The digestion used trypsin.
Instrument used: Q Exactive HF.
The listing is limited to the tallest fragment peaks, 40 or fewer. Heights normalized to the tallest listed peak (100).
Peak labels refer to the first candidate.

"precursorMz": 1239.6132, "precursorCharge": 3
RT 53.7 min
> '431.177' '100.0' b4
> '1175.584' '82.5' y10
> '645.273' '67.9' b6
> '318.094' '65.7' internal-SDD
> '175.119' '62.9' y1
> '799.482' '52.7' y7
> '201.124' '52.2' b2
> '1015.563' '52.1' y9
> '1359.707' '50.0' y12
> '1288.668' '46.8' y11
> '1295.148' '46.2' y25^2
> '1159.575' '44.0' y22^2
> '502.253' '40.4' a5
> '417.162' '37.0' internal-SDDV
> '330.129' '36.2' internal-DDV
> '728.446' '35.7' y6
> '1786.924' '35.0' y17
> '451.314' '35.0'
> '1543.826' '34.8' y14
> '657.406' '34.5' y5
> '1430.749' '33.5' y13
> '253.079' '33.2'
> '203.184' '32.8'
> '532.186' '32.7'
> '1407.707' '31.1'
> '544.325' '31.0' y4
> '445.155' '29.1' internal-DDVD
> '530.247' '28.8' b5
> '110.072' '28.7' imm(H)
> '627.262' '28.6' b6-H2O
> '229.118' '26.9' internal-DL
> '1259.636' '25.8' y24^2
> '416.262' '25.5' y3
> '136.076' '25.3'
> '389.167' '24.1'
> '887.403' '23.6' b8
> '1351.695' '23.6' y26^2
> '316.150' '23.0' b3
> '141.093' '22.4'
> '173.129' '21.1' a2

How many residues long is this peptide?
The peptide has 35 residues.

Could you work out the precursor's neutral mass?
Neutral mass = 3 × (m/z − 1.00728) = 3715.818 Da.

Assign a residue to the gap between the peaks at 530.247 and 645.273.
Spacing 115.026 -> aspartate (D), residue mass 115.027.

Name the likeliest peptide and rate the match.
  LSDDVDLEQIAAETHGHVGADLAALC(+57.02)SEAALQQIR 0.99